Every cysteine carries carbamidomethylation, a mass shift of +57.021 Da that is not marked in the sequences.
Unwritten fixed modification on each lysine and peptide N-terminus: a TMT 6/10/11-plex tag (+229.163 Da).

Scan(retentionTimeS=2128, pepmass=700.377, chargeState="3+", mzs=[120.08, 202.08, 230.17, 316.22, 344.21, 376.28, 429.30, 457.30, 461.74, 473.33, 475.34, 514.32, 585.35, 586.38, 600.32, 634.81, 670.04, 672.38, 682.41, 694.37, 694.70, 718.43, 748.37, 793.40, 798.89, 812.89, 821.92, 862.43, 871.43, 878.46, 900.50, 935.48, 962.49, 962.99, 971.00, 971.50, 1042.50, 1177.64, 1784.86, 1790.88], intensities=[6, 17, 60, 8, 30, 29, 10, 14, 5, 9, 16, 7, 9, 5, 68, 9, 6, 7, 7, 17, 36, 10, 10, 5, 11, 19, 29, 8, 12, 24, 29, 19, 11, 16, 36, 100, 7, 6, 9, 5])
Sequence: NLGASLDCVSINEVK + a sodium ion in place of a proton (+21.982 Da) (site open) (confidence 0.90)
Neutral mass: 2098.109 Da
Peak assignments:
whole tag: 230.17
a1: 316.22
b1: 344.21
y1: 376.28
a2: 429.30
b2: 457.30
y2: 475.34
b3: 514.32
b4: 585.35
y3-H2O: 586.38
b5: 672.38
parent-H2O+++: 694.37
parent-NH3+++: 694.70
y4: 718.43
y12++: 793.40
y13++: 821.92
y14++: 878.46
y8: 1177.64

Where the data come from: In terms of species, the sample is from Chryseobacterium sp. P567. Sample conditions: strain: WX1; material: cells; time: 24 h; medium: doxycycline degradation medium. The sample was digested using trypsin. MS2 spectra: HCD, acquired on Orbitrap Exploris 480.